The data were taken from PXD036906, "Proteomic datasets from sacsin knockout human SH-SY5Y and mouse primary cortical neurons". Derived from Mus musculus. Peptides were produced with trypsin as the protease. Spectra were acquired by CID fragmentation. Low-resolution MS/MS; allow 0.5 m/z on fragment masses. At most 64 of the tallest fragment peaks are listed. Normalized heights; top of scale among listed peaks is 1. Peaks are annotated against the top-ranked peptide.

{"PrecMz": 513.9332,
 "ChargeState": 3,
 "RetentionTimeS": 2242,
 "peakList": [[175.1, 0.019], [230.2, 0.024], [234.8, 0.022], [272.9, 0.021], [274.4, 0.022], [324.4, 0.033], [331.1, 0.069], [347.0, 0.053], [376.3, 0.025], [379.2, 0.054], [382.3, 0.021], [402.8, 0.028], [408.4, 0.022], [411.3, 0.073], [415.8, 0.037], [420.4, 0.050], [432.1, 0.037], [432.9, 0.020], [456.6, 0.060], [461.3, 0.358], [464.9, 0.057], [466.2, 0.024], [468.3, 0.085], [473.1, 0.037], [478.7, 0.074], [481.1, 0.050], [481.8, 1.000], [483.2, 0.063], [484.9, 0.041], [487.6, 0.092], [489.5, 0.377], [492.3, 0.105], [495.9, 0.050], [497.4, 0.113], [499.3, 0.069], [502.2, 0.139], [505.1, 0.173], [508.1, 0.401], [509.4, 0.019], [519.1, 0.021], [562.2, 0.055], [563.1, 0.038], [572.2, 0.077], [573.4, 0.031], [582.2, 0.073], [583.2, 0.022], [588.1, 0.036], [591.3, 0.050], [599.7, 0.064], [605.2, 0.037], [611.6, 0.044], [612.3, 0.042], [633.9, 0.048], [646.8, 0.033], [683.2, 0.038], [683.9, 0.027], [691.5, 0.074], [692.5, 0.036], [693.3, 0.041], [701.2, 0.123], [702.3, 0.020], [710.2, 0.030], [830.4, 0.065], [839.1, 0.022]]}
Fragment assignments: 175.1 [y1 +R] | 331.1 [y3 +GV] | 468.3 [y4 +H] | 582.2 [y5 +N] | 710.2 [y6 +Q] | 473.1 [b2 +[TMT6plex]-GW] | 572.2 [b3 +V] | 701.2 [b4 +E] | 830.4 [b5 +E] | 508.1 [precursor-H2O+++] | 583.2 [y5 isotope] | 702.3 [b4 isotope]
Match: [TMT6plex]-GWVEEQNHGVR, probability 99%
Molecular formula: C64[13C]4H103N20[15N]O20; Theoretical neutral mass: 1538.7793 Da; Share of listed intensity explained: 20%; Bonds covered: 8 of 10; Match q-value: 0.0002; Protein: Sentrin-specific protease 2 (Senp2, Q91ZX6); Protein positions: 254-264; Organism: Mus musculus; Neutral mass: 1538.778 Da; Residues whose order the peaks leave open: G1-W2, G9-V10